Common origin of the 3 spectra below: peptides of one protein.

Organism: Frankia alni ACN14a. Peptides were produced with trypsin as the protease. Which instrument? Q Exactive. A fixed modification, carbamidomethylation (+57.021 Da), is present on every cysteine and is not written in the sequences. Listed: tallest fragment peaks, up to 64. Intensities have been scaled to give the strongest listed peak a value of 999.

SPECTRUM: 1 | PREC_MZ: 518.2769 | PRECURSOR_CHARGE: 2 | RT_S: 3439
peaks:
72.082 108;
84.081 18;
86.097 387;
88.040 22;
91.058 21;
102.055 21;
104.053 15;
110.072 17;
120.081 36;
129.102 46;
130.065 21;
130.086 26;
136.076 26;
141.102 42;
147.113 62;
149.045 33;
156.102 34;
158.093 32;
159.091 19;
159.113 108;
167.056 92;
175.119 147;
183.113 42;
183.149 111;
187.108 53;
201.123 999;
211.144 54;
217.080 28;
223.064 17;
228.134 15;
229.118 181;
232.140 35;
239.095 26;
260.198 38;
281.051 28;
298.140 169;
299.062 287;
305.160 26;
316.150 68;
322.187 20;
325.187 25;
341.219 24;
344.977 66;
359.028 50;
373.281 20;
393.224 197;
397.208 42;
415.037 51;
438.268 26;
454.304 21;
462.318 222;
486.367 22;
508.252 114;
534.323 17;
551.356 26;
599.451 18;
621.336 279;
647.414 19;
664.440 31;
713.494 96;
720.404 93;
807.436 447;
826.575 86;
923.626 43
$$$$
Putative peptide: DISVLDAFR - 0.99
Assigned peaks: 175.119 y1; 322.187 y2; 393.224 y3; 508.252 y4; 621.336 y5; 720.404 y6; 807.436 y7; 229.118 b2; 316.150 b3; 158.093 y1-NH3; 305.160 y2-NH3; 298.140 b3-H2O; 397.208 b4-H2O; 88.040 a1; 201.123 a2; 159.113 internal SV-CO; 187.108 internal SV; 72.082 imm(V); 86.097 imm(L/I); 120.081 imm(F)
Likely also present: IPLNLLLLK (2+, m/z 518.86): 147.113 y1; 211.144 b2; 260.198 y2; 373.281 y3; 438.268 b4; 486.367 y4; 551.356 b5; 599.451 y5; 664.440 b6; 713.494 y6; 826.575 y7; 923.626 y8

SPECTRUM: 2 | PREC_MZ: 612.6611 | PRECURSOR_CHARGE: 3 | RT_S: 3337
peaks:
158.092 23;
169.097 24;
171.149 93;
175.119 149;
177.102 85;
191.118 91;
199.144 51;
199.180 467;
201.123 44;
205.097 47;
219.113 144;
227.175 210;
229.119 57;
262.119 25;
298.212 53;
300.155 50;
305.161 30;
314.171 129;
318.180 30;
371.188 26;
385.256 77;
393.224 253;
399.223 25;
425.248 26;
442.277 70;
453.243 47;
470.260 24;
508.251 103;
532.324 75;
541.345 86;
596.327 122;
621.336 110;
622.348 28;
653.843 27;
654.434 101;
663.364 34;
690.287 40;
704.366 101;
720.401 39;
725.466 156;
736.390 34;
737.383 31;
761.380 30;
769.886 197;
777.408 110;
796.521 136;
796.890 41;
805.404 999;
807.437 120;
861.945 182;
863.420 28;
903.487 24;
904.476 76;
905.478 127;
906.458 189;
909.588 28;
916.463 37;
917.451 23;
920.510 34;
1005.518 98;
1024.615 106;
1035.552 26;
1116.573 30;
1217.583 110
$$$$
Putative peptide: LLAMTDRDISVLDAFR - 0.99
Assigned peaks: 175.119 y1; 393.224 y3; 508.251 y4; 621.336 y5; 720.401 y6; 807.437 y7; 1035.552 y9; 596.327 y10++; 653.843 y11++; 704.366 y12++; 769.886 y13++; 805.404 y14++; 861.945 y15++; 227.175 b2; 298.212 b3; 916.463 b8; 1116.573 b10; 158.092 y1-NH3; 305.161 y2-NH3; 903.487 y8-NH3; 761.380 y13-NH3++; 796.890 y14-NH3++; 199.180 a2; 191.118 internal AF-CO; 201.123 internal IS; 219.113 internal AF; 229.119 internal DI; 300.155 internal LDA; 399.223 internal VLDA
Likely also present: VVDLAAIVPAVR (2+, m/z 611.88): 199.144 b2; 314.171 b3; 442.277 y4; 541.345 y5; 654.434 y6; 725.466 y7; 909.588 y9; 1024.615 y10

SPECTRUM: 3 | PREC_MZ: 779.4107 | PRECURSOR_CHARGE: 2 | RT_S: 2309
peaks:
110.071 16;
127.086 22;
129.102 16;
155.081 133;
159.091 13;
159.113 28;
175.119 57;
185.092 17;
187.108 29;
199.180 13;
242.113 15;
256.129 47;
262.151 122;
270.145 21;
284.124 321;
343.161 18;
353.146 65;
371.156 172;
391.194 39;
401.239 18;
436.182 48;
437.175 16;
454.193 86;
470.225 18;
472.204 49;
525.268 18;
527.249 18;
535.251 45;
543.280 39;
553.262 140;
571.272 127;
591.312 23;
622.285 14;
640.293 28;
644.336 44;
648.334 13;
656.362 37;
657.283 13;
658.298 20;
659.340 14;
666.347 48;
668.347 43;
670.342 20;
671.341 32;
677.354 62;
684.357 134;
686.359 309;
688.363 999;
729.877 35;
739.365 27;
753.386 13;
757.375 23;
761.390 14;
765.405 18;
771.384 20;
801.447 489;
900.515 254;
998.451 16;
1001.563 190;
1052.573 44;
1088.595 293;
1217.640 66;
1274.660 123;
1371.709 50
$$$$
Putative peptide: VSPGESTVIPTVESR - 0.99
Assigned peaks: 175.119 y1; 262.151 y2; 391.194 y3; 591.312 y5; 688.363 y6; 801.447 y7; 900.515 y8; 1001.563 y9; 1088.595 y10; 1217.640 y11; 1274.660 y12; 1371.709 y13; 686.359 y13++; 729.877 y14++; 187.108 b2; 470.225 b5; 658.298 b7; 757.375 b8; 671.341 y6-NH3; 677.354 y13-H2O++; 640.293 b7-H2O; 739.365 b8-H2O; 159.113 a2; 127.086 internal PG-CO; 155.081 internal PG; 185.092 internal SP; 242.113 internal SPG; 284.124 internal PGE; 371.156 internal SPGE; 401.239 internal STVI; 472.204 internal PGEST; 571.272 internal PGESTV

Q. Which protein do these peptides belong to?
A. Cell division protein FtsZ (ftsZ, Q0RNN7).

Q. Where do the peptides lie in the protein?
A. LLAMTDRDISVLDAFR (206-221), DISVLDAFR (213-221), VSPGESTVIPTVESR (472-486).

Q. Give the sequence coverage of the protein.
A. They cover 6% of the protein, 31 of its 544 residues.